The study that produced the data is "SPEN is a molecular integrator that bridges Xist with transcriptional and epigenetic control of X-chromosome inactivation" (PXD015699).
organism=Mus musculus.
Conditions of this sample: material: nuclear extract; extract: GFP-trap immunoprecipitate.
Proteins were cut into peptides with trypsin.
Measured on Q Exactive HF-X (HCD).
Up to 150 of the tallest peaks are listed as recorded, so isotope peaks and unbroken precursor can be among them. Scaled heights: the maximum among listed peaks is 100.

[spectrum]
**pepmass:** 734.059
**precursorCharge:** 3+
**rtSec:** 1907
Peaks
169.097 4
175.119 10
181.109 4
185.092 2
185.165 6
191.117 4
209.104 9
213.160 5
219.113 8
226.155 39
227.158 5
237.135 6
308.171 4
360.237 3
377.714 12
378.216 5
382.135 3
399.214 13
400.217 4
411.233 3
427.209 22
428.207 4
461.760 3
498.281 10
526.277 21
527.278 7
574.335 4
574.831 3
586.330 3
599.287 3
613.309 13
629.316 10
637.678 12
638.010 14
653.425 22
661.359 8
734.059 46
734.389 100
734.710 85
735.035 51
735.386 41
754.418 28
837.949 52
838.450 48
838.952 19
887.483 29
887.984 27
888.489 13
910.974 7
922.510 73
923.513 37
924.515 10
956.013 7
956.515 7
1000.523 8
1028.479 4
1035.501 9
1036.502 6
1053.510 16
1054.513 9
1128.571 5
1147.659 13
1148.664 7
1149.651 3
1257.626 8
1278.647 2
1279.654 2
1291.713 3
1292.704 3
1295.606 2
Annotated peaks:
y1 +R: 175.12
y6: 586.33
y8 +PA: 754.42
y8²⁺: 377.71
y10 +PA: 922.51
y10²⁺: 461.76
y12 +PK: 1147.66
y12²⁺: 574.34
y14 +GS: 1291.71
y18²⁺: 837.95
y19²⁺ +V: 887.48
y20²⁺ +H: 956.01
y20³⁺: 637.68
y21³⁺ +A: 661.36
b2 +FA: 219.11
b4 +AH: 427.21
b5 +V: 526.28
b6 +S: 613.31
b11: 1053.51
b13 +PK: 1278.65
y4-NH3: 411.23
b11-H2O: 1035.50
a2: 191.12
a4: 399.21
a5: 498.28
prec³⁺: 734.06
int(PA): 169.10
int(AH-CO): 181.11
int(SP): 185.09
int(AH): 209.10
int(PK): 226.16
int(HV): 237.14
int(AHV): 308.17
int(PK) isotope: 227.16
y8²⁺ isotope: 378.22
a4 isotope: 400.22
b5 isotope: 527.28
y12²⁺ isotope: 574.83
y20³⁺ isotope: 638.01
prec³⁺ isotope: 734.39
y18²⁺ isotope: 838.45
y18²⁺ 2nd isotope: 838.95
y19²⁺ isotope: 887.98
y19²⁺ 2nd isotope: 888.49
y10 isotope: 923.51
y10 2nd isotope: 924.52
y20²⁺ isotope: 956.52
b11-H2O isotope: 1036.50
b11 isotope: 1054.51
y12 isotope: 1148.66
b13 isotope: 1279.65
Ranked matches:
- FAAHVSPAQGSPKPAPAASPGVR, 99%
Modified residues: none; Calculated mass: 2199.1549 Da; Intensity explained: 75%; Order not fixed by the main ion series: F1-A2, P7-Q9, G10-S11, P12-K13, P14-A15, P16-A17, A18-V22